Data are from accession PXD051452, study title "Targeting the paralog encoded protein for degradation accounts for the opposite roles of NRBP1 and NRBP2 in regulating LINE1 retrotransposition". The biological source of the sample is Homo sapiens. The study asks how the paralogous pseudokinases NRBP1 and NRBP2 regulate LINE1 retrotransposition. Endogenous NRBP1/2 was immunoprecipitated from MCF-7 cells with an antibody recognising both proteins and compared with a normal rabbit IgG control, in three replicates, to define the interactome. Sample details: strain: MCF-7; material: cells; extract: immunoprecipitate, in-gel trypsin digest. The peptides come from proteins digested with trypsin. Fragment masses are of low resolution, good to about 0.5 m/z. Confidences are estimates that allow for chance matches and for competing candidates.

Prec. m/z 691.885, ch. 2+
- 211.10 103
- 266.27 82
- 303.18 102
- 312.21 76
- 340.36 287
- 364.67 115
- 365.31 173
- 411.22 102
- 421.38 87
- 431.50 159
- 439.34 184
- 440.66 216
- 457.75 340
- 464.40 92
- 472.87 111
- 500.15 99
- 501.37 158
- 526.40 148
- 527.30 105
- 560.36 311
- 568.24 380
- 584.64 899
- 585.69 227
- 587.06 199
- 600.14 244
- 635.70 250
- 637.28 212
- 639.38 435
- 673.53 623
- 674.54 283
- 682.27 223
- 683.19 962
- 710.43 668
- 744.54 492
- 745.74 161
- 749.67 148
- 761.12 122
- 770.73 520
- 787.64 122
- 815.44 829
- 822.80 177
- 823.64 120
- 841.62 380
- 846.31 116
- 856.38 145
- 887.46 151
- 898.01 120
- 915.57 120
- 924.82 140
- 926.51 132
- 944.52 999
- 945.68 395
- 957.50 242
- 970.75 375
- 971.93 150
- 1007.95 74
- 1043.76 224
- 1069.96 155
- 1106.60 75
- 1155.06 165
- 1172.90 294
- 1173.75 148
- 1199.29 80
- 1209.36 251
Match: (+26.02)-LAEVEAALEKQR
Match confidence: 0.80
Peak labels: y2 303.18, y3 431.50, y4 560.36, y5 673.53, y6 744.54, y7 815.44, y8 944.52, y8^2 472.87, y9 1043.76, y10 1172.90, y10^2 587.06, b2 211.10, b3 340.36, b4 439.34, b5 568.24, b6 639.38, b7 710.43, y8-18 926.51, b4-18 421.38, a3 312.21, a4 411.22, precursor-18^2 683.19, y5 M+1 674.54, y8 M+1 945.68, y10 M+1 1173.75